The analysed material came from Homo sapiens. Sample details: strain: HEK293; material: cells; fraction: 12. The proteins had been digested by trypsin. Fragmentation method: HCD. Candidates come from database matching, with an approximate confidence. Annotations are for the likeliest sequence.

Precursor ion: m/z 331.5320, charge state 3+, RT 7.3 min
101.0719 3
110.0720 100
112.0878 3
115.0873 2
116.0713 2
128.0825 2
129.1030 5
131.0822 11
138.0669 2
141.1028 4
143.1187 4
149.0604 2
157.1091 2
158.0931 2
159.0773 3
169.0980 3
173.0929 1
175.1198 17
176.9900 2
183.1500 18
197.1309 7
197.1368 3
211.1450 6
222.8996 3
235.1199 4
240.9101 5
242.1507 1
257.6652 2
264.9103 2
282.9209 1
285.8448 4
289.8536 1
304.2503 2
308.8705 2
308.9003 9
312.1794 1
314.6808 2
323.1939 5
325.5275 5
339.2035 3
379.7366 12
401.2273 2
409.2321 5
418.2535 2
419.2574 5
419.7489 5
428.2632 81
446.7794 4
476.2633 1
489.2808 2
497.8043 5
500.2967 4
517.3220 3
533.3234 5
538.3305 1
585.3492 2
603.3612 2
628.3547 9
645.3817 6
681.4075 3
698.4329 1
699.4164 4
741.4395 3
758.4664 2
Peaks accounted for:
ion	m/z
y_1 +R	175.1198
y_3 +SR	418.2535
y_4 +V	517.3220
y_5 +Q	645.3817
y_5(2+)	323.1939
y_6 +I	758.4664
y_6(2+)	379.7366
y_7(2+) +P	428.2632
y_7(3+)	285.8448
b_2 +HP	235.1199
b_4 +IQ	476.2633
y_1-H2O	157.1091
y_1-NH3	158.0931
y_3-NH3	401.2273
y_4-NH3	500.2967
y_5-NH3	628.3547
y_5-NH3(2+)	314.6808
y_6-NH3	741.4395
y_7-H2O(2+)	419.2574
y_7-NH3(2+)	419.7489
precursor-H2O(3+)	325.5275
int. PI-CO	183.1500
int. PI	211.1450
int. IQ	242.1507
int. PIQ	339.2035
int. PIQVSR	681.4075
imm Q	101.0719
imm H	110.0720
imm R-NH3	112.0878
First choice: HPIQVSRR
Confidence: 99%
Calculated monoisotopic mass: 991.5675 Da; Mass error: +6.7 ppm; Stretches of unproven order: S6-R7